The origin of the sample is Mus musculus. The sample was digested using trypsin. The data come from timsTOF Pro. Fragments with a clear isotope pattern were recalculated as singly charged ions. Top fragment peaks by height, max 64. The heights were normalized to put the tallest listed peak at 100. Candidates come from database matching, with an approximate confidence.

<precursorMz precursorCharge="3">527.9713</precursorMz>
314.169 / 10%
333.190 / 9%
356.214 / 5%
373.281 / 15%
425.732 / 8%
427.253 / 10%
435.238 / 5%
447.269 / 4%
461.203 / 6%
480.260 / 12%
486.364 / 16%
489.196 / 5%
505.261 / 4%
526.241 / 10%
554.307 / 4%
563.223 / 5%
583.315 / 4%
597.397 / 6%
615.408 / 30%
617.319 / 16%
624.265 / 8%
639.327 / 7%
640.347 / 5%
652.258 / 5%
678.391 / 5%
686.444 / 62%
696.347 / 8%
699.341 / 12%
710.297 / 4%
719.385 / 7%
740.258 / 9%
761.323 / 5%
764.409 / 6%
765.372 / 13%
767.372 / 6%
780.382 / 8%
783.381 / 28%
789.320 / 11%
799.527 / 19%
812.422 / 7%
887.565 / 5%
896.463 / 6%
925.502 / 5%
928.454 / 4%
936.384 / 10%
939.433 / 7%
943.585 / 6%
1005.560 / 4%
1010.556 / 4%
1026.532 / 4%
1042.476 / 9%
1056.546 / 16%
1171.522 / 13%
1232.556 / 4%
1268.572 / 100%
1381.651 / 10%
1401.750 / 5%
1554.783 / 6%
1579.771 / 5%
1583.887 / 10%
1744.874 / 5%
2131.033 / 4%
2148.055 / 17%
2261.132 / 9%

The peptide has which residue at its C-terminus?
K, that is, lysine.

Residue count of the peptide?
Residues: 15.

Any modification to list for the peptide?
Yes, this peptide carries oxidation on M5.

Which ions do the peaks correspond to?
int(LAE) = 314.169, y3 = 373.281, int(LAEI) = 427.253, y4 = 486.364, b5 = 526.241, y5-H2O = 597.397, y5 = 615.408, b6 = 639.327, y6 = 686.444, b7 = 696.347, b8-CH4SO = 719.385, b8-H2O = 765.372, b8 = 783.381, y7 = 799.527, b9 = 896.463, y9 = 943.585

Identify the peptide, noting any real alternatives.
GALHM[+15.9949]IGSLAEILLK
Confidence: near certain, 99%

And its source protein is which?
Importin-7 (Ipo7, Q9EPL8), residues 431 to 445.

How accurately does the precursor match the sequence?
That is an error of -2.5 ppm, since the calculated m/z is 527.9726.